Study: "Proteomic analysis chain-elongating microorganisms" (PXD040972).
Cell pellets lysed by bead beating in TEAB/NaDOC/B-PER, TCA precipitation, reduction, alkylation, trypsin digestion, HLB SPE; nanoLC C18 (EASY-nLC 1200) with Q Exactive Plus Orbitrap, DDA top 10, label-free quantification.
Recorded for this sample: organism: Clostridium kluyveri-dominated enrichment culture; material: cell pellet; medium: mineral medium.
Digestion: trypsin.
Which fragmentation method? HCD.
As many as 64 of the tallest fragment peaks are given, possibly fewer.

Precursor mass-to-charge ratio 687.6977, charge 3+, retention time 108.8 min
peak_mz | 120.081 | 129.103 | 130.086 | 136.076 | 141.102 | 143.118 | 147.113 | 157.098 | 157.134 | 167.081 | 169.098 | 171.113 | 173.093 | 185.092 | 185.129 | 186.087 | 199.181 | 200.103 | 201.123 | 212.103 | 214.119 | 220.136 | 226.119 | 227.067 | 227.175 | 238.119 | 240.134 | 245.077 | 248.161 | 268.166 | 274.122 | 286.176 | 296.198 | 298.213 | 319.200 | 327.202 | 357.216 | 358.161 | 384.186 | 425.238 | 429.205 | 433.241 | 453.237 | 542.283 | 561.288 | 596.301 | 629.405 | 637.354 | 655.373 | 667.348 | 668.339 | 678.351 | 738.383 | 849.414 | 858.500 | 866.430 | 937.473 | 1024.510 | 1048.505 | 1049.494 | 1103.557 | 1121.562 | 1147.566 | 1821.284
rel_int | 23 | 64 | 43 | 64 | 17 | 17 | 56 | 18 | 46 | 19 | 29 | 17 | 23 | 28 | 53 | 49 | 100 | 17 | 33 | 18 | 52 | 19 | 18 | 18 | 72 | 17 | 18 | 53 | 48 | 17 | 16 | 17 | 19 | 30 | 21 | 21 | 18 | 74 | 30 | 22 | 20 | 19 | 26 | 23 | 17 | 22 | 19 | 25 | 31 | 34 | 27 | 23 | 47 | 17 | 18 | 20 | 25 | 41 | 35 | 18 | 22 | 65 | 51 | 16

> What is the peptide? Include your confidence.
EDLILAIATPSAQAAYNATK - almost certain

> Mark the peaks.
y1-H2O at 129.10, y1-NH3 at 130.09, immonium Y at 136.08, y1 at 147.11, b2-H2O at 227.07, b2 at 245.08, y2 at 248.16, internal IAT-H2O at 268.17, internal IAT at 286.18, internal ILA at 298.21, y3 at 319.20, internal AIAT at 357.22, b3 at 358.16, internal PSAQ at 384.19, y4 at 433.24, b4-H2O at 453.24, y11 2+ at 561.29, y5 at 596.30, b6-H2O at 637.35, b6 at 655.37, y6 at 667.35, y7 at 738.38, y8-NH3 at 849.41, y8 at 866.43, y9 at 937.47, y10 at 1024.51, y11-H2O at 1103.56, y11 at 1121.56

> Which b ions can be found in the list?
b2, b3 and b6.